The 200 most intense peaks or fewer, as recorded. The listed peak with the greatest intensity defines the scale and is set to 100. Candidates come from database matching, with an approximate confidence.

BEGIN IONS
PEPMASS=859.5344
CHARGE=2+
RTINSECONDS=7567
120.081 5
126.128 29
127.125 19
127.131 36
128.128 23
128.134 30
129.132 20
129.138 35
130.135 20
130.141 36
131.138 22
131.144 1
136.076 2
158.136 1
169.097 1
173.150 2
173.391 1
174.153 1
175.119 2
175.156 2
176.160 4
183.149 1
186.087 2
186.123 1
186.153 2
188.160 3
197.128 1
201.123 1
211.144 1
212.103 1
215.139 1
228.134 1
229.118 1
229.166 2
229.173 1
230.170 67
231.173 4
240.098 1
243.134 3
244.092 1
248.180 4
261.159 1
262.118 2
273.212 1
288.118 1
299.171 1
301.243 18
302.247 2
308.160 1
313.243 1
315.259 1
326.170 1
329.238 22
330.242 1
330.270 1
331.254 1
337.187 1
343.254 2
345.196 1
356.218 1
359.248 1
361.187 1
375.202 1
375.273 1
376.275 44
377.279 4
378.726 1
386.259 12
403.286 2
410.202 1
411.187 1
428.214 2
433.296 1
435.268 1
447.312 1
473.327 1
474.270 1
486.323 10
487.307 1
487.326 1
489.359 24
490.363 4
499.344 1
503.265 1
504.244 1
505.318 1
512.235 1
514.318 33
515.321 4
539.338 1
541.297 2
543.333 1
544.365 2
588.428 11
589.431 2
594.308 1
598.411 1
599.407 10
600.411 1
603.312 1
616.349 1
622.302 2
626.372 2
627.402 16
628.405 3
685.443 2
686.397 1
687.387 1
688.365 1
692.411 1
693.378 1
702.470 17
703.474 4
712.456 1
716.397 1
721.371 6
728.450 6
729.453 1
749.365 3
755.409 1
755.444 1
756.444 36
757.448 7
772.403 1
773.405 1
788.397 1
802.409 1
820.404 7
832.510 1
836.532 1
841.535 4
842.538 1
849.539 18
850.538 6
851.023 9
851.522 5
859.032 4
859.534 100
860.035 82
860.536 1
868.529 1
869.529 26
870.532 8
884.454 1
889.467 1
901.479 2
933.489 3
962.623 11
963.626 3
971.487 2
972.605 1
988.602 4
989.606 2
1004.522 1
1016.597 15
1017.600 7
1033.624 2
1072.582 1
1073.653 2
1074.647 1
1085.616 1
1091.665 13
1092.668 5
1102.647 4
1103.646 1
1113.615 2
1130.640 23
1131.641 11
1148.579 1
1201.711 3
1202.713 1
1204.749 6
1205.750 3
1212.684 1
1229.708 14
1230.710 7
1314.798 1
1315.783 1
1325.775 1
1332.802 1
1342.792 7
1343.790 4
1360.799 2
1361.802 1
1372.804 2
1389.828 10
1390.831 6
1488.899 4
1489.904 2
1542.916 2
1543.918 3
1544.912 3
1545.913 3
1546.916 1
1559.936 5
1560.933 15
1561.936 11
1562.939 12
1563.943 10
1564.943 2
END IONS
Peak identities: y1 +K(+229.16) at 376.275, y2 +L at 489.359, y3 +V at 588.428, y4 +N at 702.470, y5 +F at 849.539, y6 +L at 962.623, y7 +E at 1091.665, y8 +I at 1204.749, y9 +Q at 1332.802, y10 +G at 1389.828, b1 +(+229.16)-V at 329.238, b2 +G at 386.259, b3 +Q at 514.318, b4 +I at 627.402, b5 +E at 756.444, b6 +L at 869.529, b7 +F at 1016.597, b8 +N at 1130.640, b9 +V at 1229.708, b10 +L at 1342.792, y1-NH3 at 359.248, y4-NH3 at 685.443, y5-NH3 at 832.510, y7-H2O at 1073.653, y9-H2O at 1314.798, y9-NH3 at 1315.783, y10-NH3 at 1372.804, b8-NH3 at 1113.615, b9-NH3 at 1212.684, b10-NH3 at 1325.775, a1 at 301.243, a3 at 486.323, a4 at 599.407, a5 at 728.450, a6 at 841.535, a7 at 988.602, a8 at 1102.647, a9 at 1201.711, parent-NH3(2+) at 851.023, parent(2+) at 859.534, internal GQ at 186.087, internal IE-CO at 215.139, internal IE at 243.134, internal LF at 261.159, internal FN at 262.118, internal GQI at 299.171, internal IEL at 356.218, internal FNV at 361.187, internal LFN at 375.202, internal GQIE at 428.214, internal LFNV at 474.270, internal ELFN at 504.244, imm. F at 120.081, cleaved tag at 230.170, tag reporter at 126.128, tag reporter at 127.125, tag reporter at 127.131, tag reporter at 128.128, tag reporter at 128.134, tag reporter at 129.132, tag reporter at 129.138, tag reporter at 130.135, tag reporter at 130.141, tag reporter at 131.138, tag reporter at 131.144, cleaved tag+i at 231.173, a1+i at 302.247, b1+i at 330.242, y1+i at 377.279, a3+i at 487.326, y2+i at 490.363, b3+i at 515.321, y3+i at 589.431, a4+i at 600.411, b4+i at 628.405, y4+i at 703.474, a5+i at 729.453, b5+i at 757.448, a6+i at 842.538, y5+i at 850.538, parent-NH3(2+)+i at 851.522, parent(2+)+i at 860.035, parent(2+)+2i at 860.536, b6+i at 870.532, y6+i at 963.626, a7+i at 989.606, b7+i at 1017.600, y7+i at 1092.668, a8+i at 1103.646, b8+i at 1131.641, a9+i at 1202.713, y8+i at 1205.750, b9+i at 1230.710, b10+i at 1343.790, y10+i at 1390.831
Rank 1: (+229.16)-VGQIELFNVLK(+229.16) [0.99]
Modifications: a TMT 6/10/11-plex tag on the N-terminus and a TMT 6/10/11-plex tag on K11
Chemical formula: C75[13C]8H138N16[15N]2O20
Share of listed intensity explained: 85%
Backbone bonds with an ion: 10 of 10
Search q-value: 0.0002
From protein: TBC1 domain family member whacked (wkd, Q9VGL8)
Measured neutral mass: 1717.054 Da

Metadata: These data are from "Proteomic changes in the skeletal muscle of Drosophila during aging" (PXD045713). Sample origin: Drosophila melanogaster. Recorded for this sample: run type: fraction series; strain: w1118; material: thorax (skeletal muscle), male; mixed conditions: age 1 week and 8 weeks; fraction: 12. Proteins were digested with trypsin. Fragmentation was carried out by HCD, with Orbitrap Fusion as the instrument.